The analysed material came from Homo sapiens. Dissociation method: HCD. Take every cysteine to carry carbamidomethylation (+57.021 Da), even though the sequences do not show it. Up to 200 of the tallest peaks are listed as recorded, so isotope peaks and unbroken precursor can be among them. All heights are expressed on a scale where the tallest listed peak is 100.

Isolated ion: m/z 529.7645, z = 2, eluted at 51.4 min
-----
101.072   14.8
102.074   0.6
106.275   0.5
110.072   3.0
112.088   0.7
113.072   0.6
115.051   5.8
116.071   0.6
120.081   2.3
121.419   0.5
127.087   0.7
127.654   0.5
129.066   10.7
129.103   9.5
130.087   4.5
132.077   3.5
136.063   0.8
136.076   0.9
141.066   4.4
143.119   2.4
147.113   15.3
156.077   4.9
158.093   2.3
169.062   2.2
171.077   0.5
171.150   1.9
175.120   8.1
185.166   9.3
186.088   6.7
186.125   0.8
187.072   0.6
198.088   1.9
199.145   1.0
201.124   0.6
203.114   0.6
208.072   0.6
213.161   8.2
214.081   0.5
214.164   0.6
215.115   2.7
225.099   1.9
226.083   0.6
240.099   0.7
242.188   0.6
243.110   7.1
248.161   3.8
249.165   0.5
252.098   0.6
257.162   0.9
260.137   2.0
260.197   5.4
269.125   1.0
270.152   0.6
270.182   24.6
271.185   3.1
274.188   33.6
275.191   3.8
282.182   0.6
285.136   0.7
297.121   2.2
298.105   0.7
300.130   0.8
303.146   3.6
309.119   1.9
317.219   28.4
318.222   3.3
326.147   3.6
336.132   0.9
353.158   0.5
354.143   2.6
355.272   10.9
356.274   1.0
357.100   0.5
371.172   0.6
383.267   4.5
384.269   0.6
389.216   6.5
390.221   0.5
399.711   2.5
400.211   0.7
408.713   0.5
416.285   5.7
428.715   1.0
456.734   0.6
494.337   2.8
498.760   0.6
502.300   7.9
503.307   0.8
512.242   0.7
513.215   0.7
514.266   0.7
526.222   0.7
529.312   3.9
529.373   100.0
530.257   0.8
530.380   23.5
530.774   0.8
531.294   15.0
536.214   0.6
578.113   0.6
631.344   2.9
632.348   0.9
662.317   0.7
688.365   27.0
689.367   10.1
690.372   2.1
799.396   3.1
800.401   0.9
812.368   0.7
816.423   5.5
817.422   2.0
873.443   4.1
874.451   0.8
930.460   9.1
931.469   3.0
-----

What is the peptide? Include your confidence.
- GAGGQGQ(+0.98)LDVR - very strong

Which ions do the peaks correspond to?
101.072 = a2, 102.074 = a2 isotope, 112.088 = Imm-R-NH3, 115.051 = internal GG, 129.066 = b2, 158.093 = a3, 175.120 = y1, 186.088 = b3, 187.072 = internal GQ(+0.98), 215.115 = a4, 225.099 = b4-H2O, 243.110 = b4, 257.162 = y2-NH3, 274.188 = y2, 275.191 = y2 isotope, 300.130 = internal GGQG, 353.158 = b5-H2O, 354.143 = b5-NH3, 371.172 = b5, 389.216 = y3, 390.221 = y3 isotope, 399.711 = y7-H2O 2+, 400.211 = y7-H2O 2+ isotope, 408.713 = y7 2+, 428.715 = y8-NH3 2+, 456.734 = y9-H2O 2+, 502.300 = y4, 503.307 = y4 isotope, 631.344 = y5, 632.348 = y5 isotope, 688.365 = y6, 689.367 = y6 isotope, 690.372 = y6 2nd isotope, 799.396 = y7-NH3, 800.401 = y7-NH3 isotope, 816.423 = y7, 817.422 = y7 isotope, 873.443 = y8, 874.451 = y8 isotope, 930.460 = y9, 931.469 = y9 isotope

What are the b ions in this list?
b2, b3, b4 and b5.

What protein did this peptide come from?
Filamin-C (FLNC, Q14315), residues 992 to 1002.

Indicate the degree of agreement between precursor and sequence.
Using the theoretical m/z of 529.7649, one obtains an error of -0.7 ppm.

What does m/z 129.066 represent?
m/z 129.066 represents b2, namely the first 2 residues (GA), charge 1+.